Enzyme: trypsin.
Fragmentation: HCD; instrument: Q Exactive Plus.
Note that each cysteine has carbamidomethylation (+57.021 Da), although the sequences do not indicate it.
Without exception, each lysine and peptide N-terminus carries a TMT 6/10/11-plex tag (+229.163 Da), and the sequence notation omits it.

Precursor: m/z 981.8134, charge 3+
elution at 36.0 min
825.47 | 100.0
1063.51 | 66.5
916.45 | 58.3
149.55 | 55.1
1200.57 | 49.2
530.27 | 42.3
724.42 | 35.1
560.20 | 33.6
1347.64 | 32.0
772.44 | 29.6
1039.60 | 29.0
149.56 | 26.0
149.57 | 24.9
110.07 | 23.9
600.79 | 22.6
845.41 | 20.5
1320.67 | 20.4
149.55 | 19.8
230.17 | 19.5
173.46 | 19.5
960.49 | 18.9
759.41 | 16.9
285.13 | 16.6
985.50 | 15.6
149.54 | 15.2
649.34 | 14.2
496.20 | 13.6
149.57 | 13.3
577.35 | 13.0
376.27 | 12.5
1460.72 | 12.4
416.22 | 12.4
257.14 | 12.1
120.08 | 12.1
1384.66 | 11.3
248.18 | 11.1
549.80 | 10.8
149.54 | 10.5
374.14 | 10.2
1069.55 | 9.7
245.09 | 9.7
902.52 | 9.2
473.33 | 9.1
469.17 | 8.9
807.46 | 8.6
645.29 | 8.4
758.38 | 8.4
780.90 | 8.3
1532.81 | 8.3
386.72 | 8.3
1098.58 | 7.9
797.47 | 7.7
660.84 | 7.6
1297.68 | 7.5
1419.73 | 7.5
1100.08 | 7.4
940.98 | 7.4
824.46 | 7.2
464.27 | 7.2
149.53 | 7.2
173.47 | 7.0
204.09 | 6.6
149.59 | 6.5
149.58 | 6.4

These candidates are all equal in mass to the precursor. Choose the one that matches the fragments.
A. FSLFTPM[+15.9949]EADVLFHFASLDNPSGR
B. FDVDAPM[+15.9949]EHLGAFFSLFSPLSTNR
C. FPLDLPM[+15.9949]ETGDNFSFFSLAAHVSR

Candidate A: FSLFTPM[+15.9949]EADVLFHFASLDNPSGR.

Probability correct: 90%
Identified fragments: y4 416.22; y5 530.27; y6 645.29; y7 758.38; y8 845.41; y9 916.45; y10 1063.51; y11 1200.57; y11 2+ 600.79; y12 1347.64; y13 1460.72; b2 464.27; b3 577.35; b4 724.42; b5 825.47; b7 1069.55; b10 1384.66; b14 2+ 940.98; b5-H2O 807.46; b10-CH4SO 1320.67; b11-CH4SO 1419.73; b12-CH4SO 1532.81; a5 797.47; p-CH4SO 3+ 960.49; int PM[+15.9949] 245.09; int FH-CO 257.14; int FH 285.13; int PM[+15.9949]E 374.14; int PM[+15.9949]EAD 560.20; imm H 110.07; imm F 120.08; intact tag 230.17